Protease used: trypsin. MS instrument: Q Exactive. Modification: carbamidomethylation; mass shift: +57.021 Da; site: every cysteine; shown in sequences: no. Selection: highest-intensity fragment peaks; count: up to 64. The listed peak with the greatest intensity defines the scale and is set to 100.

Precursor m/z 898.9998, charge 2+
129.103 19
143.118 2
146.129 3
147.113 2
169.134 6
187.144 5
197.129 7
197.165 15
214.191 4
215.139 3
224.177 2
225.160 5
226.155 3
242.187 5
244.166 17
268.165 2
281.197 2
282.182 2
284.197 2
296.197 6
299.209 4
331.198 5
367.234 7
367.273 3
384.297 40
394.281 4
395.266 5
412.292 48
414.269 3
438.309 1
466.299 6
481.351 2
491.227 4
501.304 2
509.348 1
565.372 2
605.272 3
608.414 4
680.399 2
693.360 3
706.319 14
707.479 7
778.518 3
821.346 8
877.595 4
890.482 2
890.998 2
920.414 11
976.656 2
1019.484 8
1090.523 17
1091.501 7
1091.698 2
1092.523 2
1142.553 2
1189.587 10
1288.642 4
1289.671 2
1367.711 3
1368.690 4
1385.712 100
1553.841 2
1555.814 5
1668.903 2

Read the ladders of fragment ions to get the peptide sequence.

The neutral mass calculated from the precursor m/z 898.9998 and charge 2+ is 1795.985 Da.

y series from the C-terminal end, starting value H2O + H+ (19.018):
y1 147.113: +128.095 = K
y2 244.166: +97.053 = P
y3 331.198: +87.032 = S
y4 491.227: +160.029 = C(+57.02)
y5 605.272: +114.045 = N
y6 706.319: +101.047 = T
y7 821.346: +115.027 = D
y8 920.414: +99.068 = V
y9 1019.484: +99.070 = V
y10 1090.523: +71.039 = A
y11 1189.587: +99.064 = V
y13 1385.712: +196.125 = a gap (could be P + V, in either order)
y15 1555.814: +170.102 = a gap (could be A + V, or G + L/I, in either order)
y16 1668.903: +113.089 = L/I
Spacing between the final y ion and MH+: 128.09 = K

For the b series, read from the N-terminus and start from a proton (1.007):
b2 242.187: +241.180 = a gap (could be K + L/I, in either order)
b3 299.209: +57.022 = G
b4 412.292: +113.083 = L/I
b5 509.348: +97.056 = P
b6 608.414: +99.066 = V
b7 707.479: +99.065 = V
b8 778.518: +71.039 = A
b9 877.595: +99.077 = V
b10 976.656: +99.061 = V
b(n) 1553.841: +577.185 = an unread stretch
Last b ion to whole peptide (MH+, less water): 225.14 = a gap (could be K + P, in either order)

Matched peptide: KLGIPVVAVVDTNCSPK. Calculated mass: 1795.987 Da. These steps cannot tell L from I.

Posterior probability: 99%
Peak labels:
* 129.103 = y1-H2O
* 147.113 = y1
* 169.134 = internal-PV-CO
* 197.129 = internal-PV
* 214.191 = a2
* 224.177 = b2-H2O
* 225.160 = b2-NH3
* 226.155 = y2-H2O
* 242.187 = b2
* 244.166 = y2
* 268.165 = internal-GIP
* 281.197 = b3-H2O
* 282.182 = b3-NH3
* 284.197 = internal-LGI
* 296.197 = internal-PVV
* 299.209 = b3
* 331.198 = y3
* 367.234 = internal-GIPV
* 384.297 = a4
* 394.281 = b4-H2O
* 395.266 = b4-NH3
* 412.292 = b4
* 481.351 = a5
* 491.227 = y4
* 509.348 = b5
* 565.372 = internal-PVVAVV
* 605.272 = y5
* 608.414 = b6
* 693.360 = y13²⁺
* 706.319 = y6
* 707.479 = b7
* 778.518 = b8
* 821.346 = y7
* 877.595 = b9
* 890.482 = precursor-NH3²⁺
* 920.414 = y8
* 976.656 = b10
* 1019.484 = y9
* 1090.523 = y10
* 1189.587 = y11
* 1367.711 = y13-H2O
* 1368.690 = y13-NH3
* 1385.712 = y13
* 1553.841 = b15
* 1555.814 = y15
* 1668.903 = y16